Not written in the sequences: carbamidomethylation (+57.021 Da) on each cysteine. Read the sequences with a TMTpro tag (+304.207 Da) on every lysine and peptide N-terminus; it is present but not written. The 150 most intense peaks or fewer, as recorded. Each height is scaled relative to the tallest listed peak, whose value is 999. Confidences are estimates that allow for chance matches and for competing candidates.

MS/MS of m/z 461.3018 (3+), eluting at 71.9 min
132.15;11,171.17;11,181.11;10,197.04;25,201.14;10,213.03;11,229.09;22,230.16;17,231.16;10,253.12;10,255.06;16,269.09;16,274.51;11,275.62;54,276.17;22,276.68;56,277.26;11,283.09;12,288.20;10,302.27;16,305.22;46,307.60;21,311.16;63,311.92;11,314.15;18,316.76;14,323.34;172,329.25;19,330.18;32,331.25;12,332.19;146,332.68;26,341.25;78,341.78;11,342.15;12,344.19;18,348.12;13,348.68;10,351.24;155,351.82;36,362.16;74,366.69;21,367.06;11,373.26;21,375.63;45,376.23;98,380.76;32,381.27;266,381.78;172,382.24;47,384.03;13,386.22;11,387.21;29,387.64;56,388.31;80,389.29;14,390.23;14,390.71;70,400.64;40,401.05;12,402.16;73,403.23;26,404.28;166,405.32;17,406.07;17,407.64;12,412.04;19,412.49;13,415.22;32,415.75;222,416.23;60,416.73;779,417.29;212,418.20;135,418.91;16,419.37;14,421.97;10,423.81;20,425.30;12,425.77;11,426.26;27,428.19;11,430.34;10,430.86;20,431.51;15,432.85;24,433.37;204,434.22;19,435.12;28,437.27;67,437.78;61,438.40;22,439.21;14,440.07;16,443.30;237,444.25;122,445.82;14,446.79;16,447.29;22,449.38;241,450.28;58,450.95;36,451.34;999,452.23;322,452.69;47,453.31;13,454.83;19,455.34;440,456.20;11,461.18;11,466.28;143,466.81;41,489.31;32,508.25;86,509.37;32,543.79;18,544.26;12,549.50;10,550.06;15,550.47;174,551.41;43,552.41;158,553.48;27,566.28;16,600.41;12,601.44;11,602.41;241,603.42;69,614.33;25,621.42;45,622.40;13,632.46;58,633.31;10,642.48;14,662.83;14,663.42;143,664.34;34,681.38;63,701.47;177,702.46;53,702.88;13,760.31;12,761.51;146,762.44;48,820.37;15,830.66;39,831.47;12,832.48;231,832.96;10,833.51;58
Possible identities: {"LAIVETK": "firm, 99%"}
Modifications: only the fixed ones
Elemental formula: C51[13C]14H114N10[15N]4O17
Monoisotopic mass: 1380.8837 Da
Backbone bonds with an ion: 5 of 6
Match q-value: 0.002
Order not fixed by the main ion series: L1-A2
Marked peaks: 351.24 b4(2+), 381.78 y4-H2O(2+), 390.71 y4(2+), 415.75 b5(2+), 433.37 y1-H2O, 434.22 y1-H2O iso1, 447.29 y5(2+), 451.34 y1, 452.23 y1 iso1, 455.34 prec-H2O(3+), 466.28 b6(2+), 489.31 b2, 552.41 y2, 553.48 y2 iso1, 602.41 b3, 603.42 b3 iso1, 663.42 y3-H2O, 681.38 y3, 701.47 b4, 702.46 b4 iso1

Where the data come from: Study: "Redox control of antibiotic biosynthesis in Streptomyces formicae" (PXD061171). Taxonomy: Streptomyces formicae. Sample details: material: whole-cell biomass; medium: SFM agar; time: 5 days growth. The proteins had been digested by trypsin. The measurements used Orbitrap Eclipse as the mass spectrometer and CID for fragmentation. Low-resolution MS/MS; allow 0.5 m/z on fragment masses.